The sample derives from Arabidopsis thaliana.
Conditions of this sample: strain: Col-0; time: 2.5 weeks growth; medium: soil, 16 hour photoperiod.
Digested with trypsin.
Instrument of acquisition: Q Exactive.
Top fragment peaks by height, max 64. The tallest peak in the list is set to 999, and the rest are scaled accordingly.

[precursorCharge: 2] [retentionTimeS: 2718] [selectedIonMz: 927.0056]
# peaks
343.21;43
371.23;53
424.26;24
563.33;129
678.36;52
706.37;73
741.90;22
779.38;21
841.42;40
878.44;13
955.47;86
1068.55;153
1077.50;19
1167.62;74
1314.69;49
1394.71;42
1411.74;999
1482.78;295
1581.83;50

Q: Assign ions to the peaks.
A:
  1411.74 y12
  1482.78 y13
  1068.55 y9
  563.33 y5
  955.47 y8
  1167.62 y10
  706.37 y12 2+
  371.23 b4
  678.36 y6
  1314.69 y11
  1394.71 y12-NH3
  841.42 y7
  424.26 b5-H2O
  741.90 y13 2+

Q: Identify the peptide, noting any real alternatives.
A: TVAVAPFVLNYN[+0.9840]GALFR
Reliability: 0.99

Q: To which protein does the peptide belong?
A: Protein LPA3 (LPA3, Q8H0W0), residues 265 to 281; it is shared, with other genes numbering 1.

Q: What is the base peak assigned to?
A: m/z 1411.74 is identified as y12, representing the last 12 residues (PFVLNYNGALFR), charge 1+.

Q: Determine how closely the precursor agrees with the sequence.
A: Against the calculated m/z of 927.0014, the error is +4.5 ppm.